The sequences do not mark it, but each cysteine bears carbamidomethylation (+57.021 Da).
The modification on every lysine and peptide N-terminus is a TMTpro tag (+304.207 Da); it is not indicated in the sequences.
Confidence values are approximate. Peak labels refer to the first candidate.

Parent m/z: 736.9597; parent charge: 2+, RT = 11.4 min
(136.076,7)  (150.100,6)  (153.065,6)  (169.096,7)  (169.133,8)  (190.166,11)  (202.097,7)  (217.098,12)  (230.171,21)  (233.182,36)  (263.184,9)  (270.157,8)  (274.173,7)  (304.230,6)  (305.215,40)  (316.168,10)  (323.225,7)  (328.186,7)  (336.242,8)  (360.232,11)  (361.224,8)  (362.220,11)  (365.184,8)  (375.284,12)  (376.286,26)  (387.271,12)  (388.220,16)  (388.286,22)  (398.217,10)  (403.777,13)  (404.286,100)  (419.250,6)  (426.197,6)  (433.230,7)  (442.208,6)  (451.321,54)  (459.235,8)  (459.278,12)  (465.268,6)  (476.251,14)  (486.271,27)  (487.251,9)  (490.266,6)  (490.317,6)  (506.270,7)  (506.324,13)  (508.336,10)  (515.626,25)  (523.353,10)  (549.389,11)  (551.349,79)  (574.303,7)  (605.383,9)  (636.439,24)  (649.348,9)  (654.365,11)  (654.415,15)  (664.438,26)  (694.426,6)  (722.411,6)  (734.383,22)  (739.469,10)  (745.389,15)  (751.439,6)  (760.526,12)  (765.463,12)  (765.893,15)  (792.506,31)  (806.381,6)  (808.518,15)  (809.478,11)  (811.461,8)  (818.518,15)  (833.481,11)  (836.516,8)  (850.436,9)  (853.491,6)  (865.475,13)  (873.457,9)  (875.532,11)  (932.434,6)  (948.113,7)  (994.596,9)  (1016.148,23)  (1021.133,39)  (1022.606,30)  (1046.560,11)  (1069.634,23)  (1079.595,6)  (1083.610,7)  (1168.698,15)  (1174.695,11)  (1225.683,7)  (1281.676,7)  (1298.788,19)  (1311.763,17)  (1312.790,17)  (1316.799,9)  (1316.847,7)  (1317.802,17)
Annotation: 451.32 (y1); 809.48 (y4); 1069.63 (y6); 404.29 (b1); 551.35 (b2); 664.44 (b3); 836.52 (b5); 1022.61 (b6); 818.52 (b5-H2O); 376.29 (a1); 523.35 (a2); 636.44 (a3); 305.22 (cleaved tag)
Top hit: VFLATWK
ID confidence: 0.85
Formula: C60[13C]14H115N11[15N]4O15 | Theoretical neutral mass: 1471.9048 Da | Mass error: +0.0 ppm | Bonds covered: 5 of 6 | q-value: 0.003 | Cleavage: one end was not made by the enzyme | Order not fixed by the main ion series: A4-T5

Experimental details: organism=Homo sapiens. The protease used was trypsin. MS/MS on Orbitrap Astral, fragmentation by HCD.